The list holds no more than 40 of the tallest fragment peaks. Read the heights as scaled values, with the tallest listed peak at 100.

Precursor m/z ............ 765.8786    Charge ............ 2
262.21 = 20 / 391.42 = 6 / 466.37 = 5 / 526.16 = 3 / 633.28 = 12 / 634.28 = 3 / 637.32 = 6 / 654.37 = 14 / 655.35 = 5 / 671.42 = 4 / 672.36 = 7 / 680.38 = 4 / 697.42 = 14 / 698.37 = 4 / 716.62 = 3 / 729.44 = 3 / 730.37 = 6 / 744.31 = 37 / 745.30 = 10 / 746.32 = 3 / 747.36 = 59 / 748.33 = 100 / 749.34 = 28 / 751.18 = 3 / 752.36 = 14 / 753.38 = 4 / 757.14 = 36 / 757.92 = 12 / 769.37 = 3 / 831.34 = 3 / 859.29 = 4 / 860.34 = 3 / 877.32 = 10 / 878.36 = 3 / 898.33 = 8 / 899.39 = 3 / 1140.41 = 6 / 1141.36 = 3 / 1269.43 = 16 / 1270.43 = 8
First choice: RANALQN[Deamidated]ELEESR
Probability correct: 98%
Alternative assignments: nothing close
Bond coverage: 6 of 12; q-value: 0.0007; Source protein: Myosin heavy chain, muscle (BEMITA_LOCUS1370, A0A9P0A0Z4); Position in protein: 1679-1691; Taxon: Bemisia tabaci; Measured neutral mass: 1529.743 Da
Fragment ions: {"262.21": "y2", "526.16": "b5", "633.28": "y5", "634.28": "y5 isotope", "637.32": "b6-NH3", "654.37": "b6", "655.35": "b6 isotope", "744.31": "y6-H2O", "745.30": "y6-H2O isotope", "752.36": "b7-NH3", "753.38": "b7-NH3 isotope", "757.14": "precursor-H2O^2+", "769.37": "b7", "859.29": "y7-H2O", "877.32": "y7", "878.36": "y7 isotope", "898.33": "b8", "899.39": "b8 isotope", "1140.41": "b10", "1141.36": "b10 isotope", "1269.43": "b11", "1270.43": "b11 isotope"}

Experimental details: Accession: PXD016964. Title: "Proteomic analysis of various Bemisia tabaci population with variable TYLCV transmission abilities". Sample species: Bemisia tabaci. Recorded for this sample: material: whole adult insects; medium: cotton seedlings. Cleaved with trypsin. Measurements were performed with LTQ Orbitrap Velos as the instrument. MS2 resolution: low (0.5 m/z tolerance).